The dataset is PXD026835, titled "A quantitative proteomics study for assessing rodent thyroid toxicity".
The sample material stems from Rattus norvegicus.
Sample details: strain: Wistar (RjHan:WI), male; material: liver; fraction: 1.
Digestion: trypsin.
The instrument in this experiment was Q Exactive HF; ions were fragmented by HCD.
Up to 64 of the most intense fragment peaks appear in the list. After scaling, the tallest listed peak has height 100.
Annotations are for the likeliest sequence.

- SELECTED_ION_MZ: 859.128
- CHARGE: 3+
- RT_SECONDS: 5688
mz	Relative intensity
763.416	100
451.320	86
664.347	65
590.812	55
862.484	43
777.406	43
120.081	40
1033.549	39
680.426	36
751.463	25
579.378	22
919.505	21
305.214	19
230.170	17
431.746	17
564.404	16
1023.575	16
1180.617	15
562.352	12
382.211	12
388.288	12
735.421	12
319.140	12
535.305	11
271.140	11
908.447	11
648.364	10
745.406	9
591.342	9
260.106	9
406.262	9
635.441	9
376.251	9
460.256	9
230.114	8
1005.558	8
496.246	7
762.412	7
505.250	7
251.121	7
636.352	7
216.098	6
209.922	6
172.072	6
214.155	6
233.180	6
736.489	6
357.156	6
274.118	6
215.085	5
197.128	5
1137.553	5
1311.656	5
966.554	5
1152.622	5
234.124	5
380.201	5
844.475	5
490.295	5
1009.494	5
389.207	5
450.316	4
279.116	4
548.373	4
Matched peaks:
y(1)+ +K[TMTpro]	451.32
y(2)+ +Q	579.38
y(3)+ +T	680.43
y(4)+ +A	751.46
y(6)+ +SQ	966.55
y(7)+ +G	1023.58
b(1)+ +[TMTpro]-T	406.26
b(2)+ +E	535.31
b(3)+ +E	664.35
b(4)+ +V	763.42
b(5)+ +V	862.48
b(6)+ +G	919.51
b(7)+ +N	1033.55
b(8)+ +F	1180.62
b(9)+ +M	1311.66
y(2)-NH3+	562.35
y(7)-H2O+	1005.56
b(4)-H2O+	745.41
b(5)-H2O+	844.48
a(3)+	636.35
a(4)+	735.42
a(8)+	1152.62
internal-GN	172.07
internal-SQ	216.10
internal-TQ	230.11
internal-FM-CO	251.12
internal-MQ	260.11
internal-VGN	271.14
internal-FM	279.12
internal-GNF	319.14
immonium F	120.08
tag ion	305.21
Best hit: [TMTpro]-TEEVVGNFMQIGSQATQK[TMTpro]
Probability: 99%
PTMs: a TMTpro tag on the N-terminus and a TMTpro tag on K18; Elemental formula: C99[13C]14H185N25[15N]4O36S; Calculated mass: 2574.3609 Da; Matched intensity: 67%; Backbone bonds with an ion: 15 of 17; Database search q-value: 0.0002; Organism: Rattus norvegicus; Order not shown by the fragments: Q10-I11, S13-Q14